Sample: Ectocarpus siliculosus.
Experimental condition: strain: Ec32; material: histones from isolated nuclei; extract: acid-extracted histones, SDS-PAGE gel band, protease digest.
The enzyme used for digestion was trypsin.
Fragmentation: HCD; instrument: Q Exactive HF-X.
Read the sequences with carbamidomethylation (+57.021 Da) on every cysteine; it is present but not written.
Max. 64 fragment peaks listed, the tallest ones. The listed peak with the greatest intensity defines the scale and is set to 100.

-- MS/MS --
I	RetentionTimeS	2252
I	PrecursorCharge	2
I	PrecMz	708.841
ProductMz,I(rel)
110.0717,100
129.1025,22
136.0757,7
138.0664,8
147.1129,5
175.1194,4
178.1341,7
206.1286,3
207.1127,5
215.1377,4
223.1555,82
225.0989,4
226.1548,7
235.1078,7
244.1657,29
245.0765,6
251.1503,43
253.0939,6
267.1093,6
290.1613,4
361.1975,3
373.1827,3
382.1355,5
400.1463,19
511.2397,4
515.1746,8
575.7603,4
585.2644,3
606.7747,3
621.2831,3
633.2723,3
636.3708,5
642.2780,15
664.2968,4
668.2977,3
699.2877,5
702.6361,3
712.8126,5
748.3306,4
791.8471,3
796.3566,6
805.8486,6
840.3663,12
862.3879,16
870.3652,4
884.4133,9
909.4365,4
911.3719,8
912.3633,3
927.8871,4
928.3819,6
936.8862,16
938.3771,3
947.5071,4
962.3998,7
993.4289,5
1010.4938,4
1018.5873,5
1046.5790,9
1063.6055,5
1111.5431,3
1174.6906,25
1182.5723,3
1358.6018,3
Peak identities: 175.1194 -> y1 +R | 668.2977 -> y5 | 796.3566 -> y6 +Q | 909.4365 -> y7 +I | 1010.4938 -> y8 +T | 1111.5431 -> y9 +T | 1182.5723 -> y10 +A | 235.1078 -> b2 +YA | 207.1127 -> a2 | 136.0757 -> immonium Y
Best hit: YAATTIQSNYER [90%]
Chemical formula: C61H93N17O22
Calculated mass: 1415.6681 Da
Matched intensity: 7%
Bond coverage: 7 of 11
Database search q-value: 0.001
From protein: Manganese stabilising protein (PsbO, D8LG03)
Protein positions: 180-191
Observed mass: 1415.667 Da
Specificity: one end was not made by the enzyme